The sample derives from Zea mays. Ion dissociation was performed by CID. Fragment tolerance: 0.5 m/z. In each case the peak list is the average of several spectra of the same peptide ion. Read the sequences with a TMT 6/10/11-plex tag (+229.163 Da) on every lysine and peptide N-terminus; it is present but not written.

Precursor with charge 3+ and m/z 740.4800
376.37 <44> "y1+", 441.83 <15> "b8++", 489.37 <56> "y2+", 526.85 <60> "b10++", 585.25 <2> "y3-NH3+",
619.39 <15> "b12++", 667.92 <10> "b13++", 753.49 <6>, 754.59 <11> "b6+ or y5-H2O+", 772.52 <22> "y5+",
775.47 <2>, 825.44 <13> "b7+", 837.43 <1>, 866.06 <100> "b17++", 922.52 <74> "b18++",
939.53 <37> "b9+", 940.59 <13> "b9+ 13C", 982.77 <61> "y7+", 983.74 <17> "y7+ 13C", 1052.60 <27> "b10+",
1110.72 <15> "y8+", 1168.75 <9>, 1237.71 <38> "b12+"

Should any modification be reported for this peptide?
No, nothing to report.

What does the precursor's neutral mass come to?
Using (m/z − 1.00728) × 3, the mass is 2218.418 Da.

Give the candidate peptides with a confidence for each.
VALLGAAGGIGQPLGLLIK
Reliability: very high, 99%
Close rivals: none